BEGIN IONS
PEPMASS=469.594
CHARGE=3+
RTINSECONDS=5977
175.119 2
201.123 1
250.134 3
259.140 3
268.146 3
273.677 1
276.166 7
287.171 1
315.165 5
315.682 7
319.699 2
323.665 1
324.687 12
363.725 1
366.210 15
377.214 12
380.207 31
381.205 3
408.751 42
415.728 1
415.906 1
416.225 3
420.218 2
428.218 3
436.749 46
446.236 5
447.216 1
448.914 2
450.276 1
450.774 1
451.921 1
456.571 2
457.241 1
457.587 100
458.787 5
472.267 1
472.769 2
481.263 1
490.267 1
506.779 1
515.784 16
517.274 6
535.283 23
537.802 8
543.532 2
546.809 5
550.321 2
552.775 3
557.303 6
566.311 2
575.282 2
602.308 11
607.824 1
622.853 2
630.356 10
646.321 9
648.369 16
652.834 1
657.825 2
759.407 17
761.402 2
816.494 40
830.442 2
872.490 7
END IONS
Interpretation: SGGLLM[Oxidation]AILASTTR
Estimated probability: 0.99
Modifications: oxidation on M6 | Molecular formula: C59H107N17O20S | Calculated mass: 1405.7599 Da | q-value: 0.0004 | Measured neutral mass: 1405.760 Da | Stretches of unproven order: S1-L4, A10-S11
Peak labels: y1 at 175.119 | y2-NH3 at 259.140 | y5^2 at 268.146 | y2 at 276.166 | a4 at 287.171 | b4 at 315.165 | y6-H2O^2 at 315.682 | y6^2 at 324.687 | y3 at 377.214 | y4-H2O at 446.236 | y4-NH3 at 447.216 | y9-H2O^2 at 481.263 | y9^2 at 490.267 | y5-H2O at 517.274 | y5 at 535.283 | y10-H2O^2 at 537.802 | y10^2 at 546.809 | b6 at 575.282 | y12-H2O^2 at 622.853 | y6-H2O at 630.356 | b7 at 646.321 | y6 at 648.369 | b8 at 759.407 | b9 at 872.490

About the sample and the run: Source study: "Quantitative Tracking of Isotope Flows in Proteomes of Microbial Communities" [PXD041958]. Recorded for this sample: organism: acid mine drainage microbial community; material: biofilm; time: time point 0; setting: laboratory bioreactor, 40 °C, aerobic. Enzymatic digestion was performed using trypsin. Setup: LTQ Orbitrap Velos, CID.